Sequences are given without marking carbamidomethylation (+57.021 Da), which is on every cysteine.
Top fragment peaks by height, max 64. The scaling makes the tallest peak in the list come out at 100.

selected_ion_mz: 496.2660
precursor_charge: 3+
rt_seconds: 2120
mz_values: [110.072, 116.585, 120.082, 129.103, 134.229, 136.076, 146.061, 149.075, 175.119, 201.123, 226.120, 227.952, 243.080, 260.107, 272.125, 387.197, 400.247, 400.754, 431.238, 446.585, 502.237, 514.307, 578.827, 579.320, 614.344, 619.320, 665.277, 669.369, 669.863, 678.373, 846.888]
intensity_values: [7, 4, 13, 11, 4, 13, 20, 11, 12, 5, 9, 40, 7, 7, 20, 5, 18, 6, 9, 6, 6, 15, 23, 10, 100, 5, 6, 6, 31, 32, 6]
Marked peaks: 175.119 -> y1, 431.238 -> y4, 400.247 -> y7++, 514.307 -> y9++, 578.827 -> y10++, 614.344 -> y11++, 678.373 -> y12++, 260.107 -> b2, 669.369 -> y12-H2O++, 669.863 -> y12-NH3++, 243.080 -> b2-NH3
Best candidate: MQAEIDRVIGQAR (high, 99%)
Chemical formula: C61H107N21O20S; Calculated mass: 1485.7722 Da; Share of listed intensity explained: 56%; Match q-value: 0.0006; Neutral mass: 1485.776 Da

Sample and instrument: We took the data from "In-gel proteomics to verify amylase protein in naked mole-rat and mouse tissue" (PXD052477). Organisms in this study: Mus musculus and Heterocephalus glaber. The sample: extract: in-gel tryptic digest. Proteins were proteolysed with trypsin. Tandem mass spectra were obtained on Orbitrap Exploris 480 by means of HCD fragmentation.